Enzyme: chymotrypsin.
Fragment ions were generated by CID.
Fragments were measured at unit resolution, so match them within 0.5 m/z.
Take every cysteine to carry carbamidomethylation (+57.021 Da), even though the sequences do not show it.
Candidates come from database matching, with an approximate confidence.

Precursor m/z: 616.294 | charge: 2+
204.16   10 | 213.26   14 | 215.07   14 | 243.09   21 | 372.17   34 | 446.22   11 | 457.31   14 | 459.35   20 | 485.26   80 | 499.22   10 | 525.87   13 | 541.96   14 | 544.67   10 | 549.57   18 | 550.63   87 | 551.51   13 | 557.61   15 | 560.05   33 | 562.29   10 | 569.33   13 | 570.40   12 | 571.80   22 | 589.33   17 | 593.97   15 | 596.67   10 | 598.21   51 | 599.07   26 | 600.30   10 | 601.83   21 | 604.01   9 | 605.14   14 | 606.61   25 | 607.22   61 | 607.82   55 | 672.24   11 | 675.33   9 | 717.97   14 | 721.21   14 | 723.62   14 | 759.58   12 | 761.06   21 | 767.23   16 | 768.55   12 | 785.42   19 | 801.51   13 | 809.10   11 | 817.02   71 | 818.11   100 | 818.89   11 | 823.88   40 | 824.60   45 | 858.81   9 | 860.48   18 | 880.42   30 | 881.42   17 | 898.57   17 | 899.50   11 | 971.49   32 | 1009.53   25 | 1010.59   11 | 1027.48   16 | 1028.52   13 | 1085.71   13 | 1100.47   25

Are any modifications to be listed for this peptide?
Modifications to report: none.

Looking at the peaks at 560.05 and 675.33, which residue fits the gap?
A residue mass of 115.03, that of aspartate (D), matches the observed gap of 115.28.

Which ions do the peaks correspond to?
mz,ion
560.05,y_5
675.33,y_6
672.24,b_7
801.51,b_8
971.49,b_10
1100.47,b_11
243.09,y_2-H2O
607.22,prec-H2O²⁺

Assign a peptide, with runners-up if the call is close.
AVNTNGDEGLEL
Confidence in the match: 0.99

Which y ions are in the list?
y5 and y6.

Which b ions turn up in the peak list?
b7, b8, b10 and b11.

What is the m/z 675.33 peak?
The identity of the m/z 675.33 peak is y_6: the last 6 residues (DEGLEL), charge 1+.

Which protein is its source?
FRAS1-related extracellular matrix protein 2 (FREM2, Q5SZK8), residues 2484 to 2495.